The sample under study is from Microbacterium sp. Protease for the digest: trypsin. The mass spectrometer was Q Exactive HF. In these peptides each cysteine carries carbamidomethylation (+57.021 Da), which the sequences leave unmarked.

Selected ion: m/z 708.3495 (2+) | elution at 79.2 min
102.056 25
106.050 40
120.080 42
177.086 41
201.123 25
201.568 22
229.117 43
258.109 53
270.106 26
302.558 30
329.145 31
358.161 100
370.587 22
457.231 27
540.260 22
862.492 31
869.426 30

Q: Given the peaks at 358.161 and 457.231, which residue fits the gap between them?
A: gap=99.070; residue=valine (V); residue mass=99.068

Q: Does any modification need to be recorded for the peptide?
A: Negative.

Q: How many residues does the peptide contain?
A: 13 residues long.

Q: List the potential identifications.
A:
1. IDEVTDPVLQEAS	99%

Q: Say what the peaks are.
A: 102.056: imm(E), 106.050: y1, 177.086: y2, 201.123: a2, 229.117: b2, 258.109: int. QE, 329.145: int. QEA, 358.161: b3, 457.231: b4, 540.260: b5-H2O, 869.426: b8

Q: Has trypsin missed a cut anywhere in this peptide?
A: No.

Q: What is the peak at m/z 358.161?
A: m/z 358.161, ion b3, the first 3 residues (IDE), charge 1+.

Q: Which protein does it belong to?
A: Iron-sulfur cluster-binding protein, RIESKE family (F6W70_08500, A0A4Y4B5T9, Microbacterium maritypicum), residues 513 to 525.

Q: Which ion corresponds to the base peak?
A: The signal at m/z 358.161 corresponds to b3, namely the first 3 residues (IDE), charge 1+.